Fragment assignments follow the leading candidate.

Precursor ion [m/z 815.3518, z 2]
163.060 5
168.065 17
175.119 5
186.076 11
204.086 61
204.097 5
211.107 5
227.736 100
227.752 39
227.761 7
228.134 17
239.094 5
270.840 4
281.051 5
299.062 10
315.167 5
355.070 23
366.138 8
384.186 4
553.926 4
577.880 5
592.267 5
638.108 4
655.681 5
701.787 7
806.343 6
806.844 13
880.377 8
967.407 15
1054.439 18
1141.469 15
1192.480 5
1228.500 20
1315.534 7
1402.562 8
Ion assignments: 175.119 is y1, 592.267 is y5, 880.377 is y8, 967.407 is y9, 1054.439 is y10, 1141.469 is y11, 1228.500 is y12, 1315.534 is y13, 1402.562 is y14, 701.787 is y14++, 228.134 is b2, 315.167 is b3, 211.107 is b2-NH3, 384.186 is b4-H2O, 806.343 is precursor-H2O++, 806.844 is precursor-NH3++
Possible identities:
1. LNSSSSSSSSNSSNER - near certain
PTMs: none | Precursor mass error: +1.0 ppm | Intensity explained: 33% | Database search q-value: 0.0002 | Precursor neutral mass: 1628.689 Da | Residues whose order the peaks leave open: L1-N2, S9-N11, S12-E15

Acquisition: Proteolysis: trypsin. The spectra were recorded with HCD fragmentation.